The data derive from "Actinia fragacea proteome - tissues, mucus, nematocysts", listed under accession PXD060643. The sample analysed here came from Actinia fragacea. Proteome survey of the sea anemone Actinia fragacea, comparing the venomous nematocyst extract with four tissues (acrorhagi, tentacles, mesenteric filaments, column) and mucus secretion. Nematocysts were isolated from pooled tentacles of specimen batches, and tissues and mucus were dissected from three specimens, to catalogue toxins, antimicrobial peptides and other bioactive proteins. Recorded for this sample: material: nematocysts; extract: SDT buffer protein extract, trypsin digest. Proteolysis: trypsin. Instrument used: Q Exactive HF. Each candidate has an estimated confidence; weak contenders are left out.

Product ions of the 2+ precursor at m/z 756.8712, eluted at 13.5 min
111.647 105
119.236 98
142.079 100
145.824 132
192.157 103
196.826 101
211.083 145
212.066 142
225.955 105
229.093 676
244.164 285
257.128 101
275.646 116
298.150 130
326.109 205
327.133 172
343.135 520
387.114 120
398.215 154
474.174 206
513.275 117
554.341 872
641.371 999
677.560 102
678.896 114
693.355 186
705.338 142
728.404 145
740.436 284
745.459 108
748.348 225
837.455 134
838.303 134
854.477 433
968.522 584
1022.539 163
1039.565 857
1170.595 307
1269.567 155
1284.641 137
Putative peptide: NNNMANNVSPGRPK
How sure: 0.99
Mods: none; Elemental formula: C60H101N23O21S; Monoisotopic mass: 1511.7263 Da; Explained intensity: 75%; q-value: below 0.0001
Labelled peaks: 211.08: b2-18, 212.07: b2-17, 229.09: b2, 244.16: y2, 326.11: b3-17, 343.14: b3, 398.22: internal SPGR, 474.17: b4, 554.34: y5, 641.37: y6, 740.44: y7, 748.35: precursor-17^2, 837.46: y8-17, 854.48: y8, 968.52: y9, 1022.54: y10-17, 1039.57: y10, 1170.60: y11, 1269.57: b12, 1284.64: y12